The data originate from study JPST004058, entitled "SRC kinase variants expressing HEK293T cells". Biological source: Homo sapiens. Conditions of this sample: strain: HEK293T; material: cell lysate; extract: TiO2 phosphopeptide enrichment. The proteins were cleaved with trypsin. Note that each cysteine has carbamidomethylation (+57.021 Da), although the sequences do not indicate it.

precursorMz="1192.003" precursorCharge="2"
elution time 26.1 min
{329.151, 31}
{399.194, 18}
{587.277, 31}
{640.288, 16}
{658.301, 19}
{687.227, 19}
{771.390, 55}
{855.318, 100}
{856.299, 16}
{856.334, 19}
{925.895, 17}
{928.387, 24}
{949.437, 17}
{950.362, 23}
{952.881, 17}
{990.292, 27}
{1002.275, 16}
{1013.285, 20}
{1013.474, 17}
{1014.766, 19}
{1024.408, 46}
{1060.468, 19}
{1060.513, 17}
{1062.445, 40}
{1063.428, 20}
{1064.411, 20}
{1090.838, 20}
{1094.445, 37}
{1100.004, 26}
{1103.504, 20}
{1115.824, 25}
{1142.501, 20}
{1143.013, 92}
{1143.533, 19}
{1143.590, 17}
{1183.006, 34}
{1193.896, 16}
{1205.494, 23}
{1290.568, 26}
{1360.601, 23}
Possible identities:
  STAPETAIECTQAPAPAS(+79.97)EDEK, probability 0.90
Modifications: phosphorylation on S18; Calculated monoisotopic mass: 2381.9934 Da; Bond coverage: 9 of 21; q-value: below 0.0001; Source protein: Chromodomain-helicase-DNA-binding protein 4 (CHD4, Q14839); Position in protein: 1585-1606; Neutral mass: 2381.991 Da
Peak annotations:
ion	m/z
b6	587.28
b7-H2O	640.29
b7	658.30
y5	687.23
b8	771.39
y7	855.32
y19-H3PO4++	1013.47
b10	1060.47
y19++	1062.45
y10	1094.45
precursor-H3PO4++	1143.01
precursor-H2O++	1183.01
y11-NH3	1205.49
b13	1360.60